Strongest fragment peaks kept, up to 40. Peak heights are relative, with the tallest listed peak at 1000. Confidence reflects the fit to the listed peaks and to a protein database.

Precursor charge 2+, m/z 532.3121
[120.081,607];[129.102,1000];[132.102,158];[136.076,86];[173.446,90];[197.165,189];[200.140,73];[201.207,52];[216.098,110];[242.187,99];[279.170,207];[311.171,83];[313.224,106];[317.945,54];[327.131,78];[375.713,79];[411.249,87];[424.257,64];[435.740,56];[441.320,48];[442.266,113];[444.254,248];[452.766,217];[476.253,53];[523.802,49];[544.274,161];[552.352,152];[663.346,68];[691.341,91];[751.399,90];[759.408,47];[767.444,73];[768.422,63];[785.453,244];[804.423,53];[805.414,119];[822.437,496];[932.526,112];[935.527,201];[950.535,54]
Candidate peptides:
1) KIAKESQFL | confident
Modifications: none; Calculated mass: 1062.6073 Da; Mass error: +2.2 ppm; Intensity explained: 53%; Bond coverage: 6 of 8; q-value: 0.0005; From protein: Catenin alpha-1 (CTNNA1, P35221); Position in protein: 78-86; Organism: Homo sapiens; Precursor neutral mass: 1062.610 Da; Residues the ladder does not order: E5-Q7
Identified fragments:
[120.081,607] = immonium F;[129.102,1000] = ?;[132.102,158] = y1;[136.076,86] = ?;[173.446,90] = ?;[197.165,189] = ?;[200.140,73] = internal-AK;[201.207,52] = ?;[216.098,110] = internal-SQ;[242.187,99] = b2;[279.170,207] = y2;[311.171,83] = ?;[313.224,106] = b3;[317.945,54] = ?;[327.131,78] = ?;[375.713,79] = ?;[411.249,87] = ?;[424.257,64] = ?;[435.740,56] = ?;[441.320,48] = b4;[442.266,113] = internal-IAKE;[444.254,248] = ?;[452.766,217] = ?;[476.253,53] = y4-H2O;[523.802,49] = prec-NH3 2+;[544.274,161] = ?;[552.352,152] = b5-H2O;[663.346,68] = ?;[691.341,91] = ?;[751.399,90] = y6;[759.408,47] = ?;[767.444,73] = b7-H2O;[768.422,63] = b7-NH3;[785.453,244] = b7;[804.423,53] = y7-H2O;[805.414,119] = y7-NH3;[822.437,496] = y7;[932.526,112] = b8;[935.527,201] = y8;[950.535,54] = ?

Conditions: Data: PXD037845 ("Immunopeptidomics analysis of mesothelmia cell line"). Species of origin: Homo sapiens. The peptides were measured without protease digestion. Instrument of acquisition: Orbitrap Fusion.